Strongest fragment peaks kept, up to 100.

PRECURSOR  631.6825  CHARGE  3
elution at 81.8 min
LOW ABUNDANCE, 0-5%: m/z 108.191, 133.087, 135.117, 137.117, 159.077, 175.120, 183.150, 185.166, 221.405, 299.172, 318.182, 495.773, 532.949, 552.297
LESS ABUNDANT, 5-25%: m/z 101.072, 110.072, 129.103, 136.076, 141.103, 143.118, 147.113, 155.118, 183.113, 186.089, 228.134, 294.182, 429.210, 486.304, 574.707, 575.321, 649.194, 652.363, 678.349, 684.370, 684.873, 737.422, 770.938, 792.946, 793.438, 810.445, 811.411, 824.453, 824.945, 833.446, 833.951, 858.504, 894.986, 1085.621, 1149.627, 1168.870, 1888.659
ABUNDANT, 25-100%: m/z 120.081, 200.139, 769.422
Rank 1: NIQGLFAPLKLQM[+15.9949]EFK
Reliability: 90%
PTMs: oxidation on M13
Chemical formula: C88H141N21O23S
Calculated monoisotopic mass: 1892.0230 Da
Error: +1.4 ppm
Matched intensity: 62%
Organism: Homo sapiens
Precursor neutral mass: 1892.026 Da
Peak assignments:
a2+	200.139
F immonium	120.081
y13++	769.422
y1-H2O+	129.103
y9+	1149.627
b2+	228.134
y9++	575.321
y14-NH3++	824.945
y14++ M+1	833.951
Q immonium	101.072
y14++	833.446
y1+	147.113
y11++ M+1	684.873
y11++	684.370
y13-CH4SO++	737.422
y2+	294.182
y14-H2O++	824.453
y6+	811.411
int GLF	318.182
int IQG	299.172

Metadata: This sample is of Homo sapiens origin. Experimental condition: strain: Jurkat; extract: K-GG peptide immunoprecipitation; method: SILAC triple labelling (light/medium/heavy), basic reversed-phase fractionation; fraction: basic reversed-phase fraction 3. Enzyme used for proteolysis: trypsin. Dissociation method: HCD.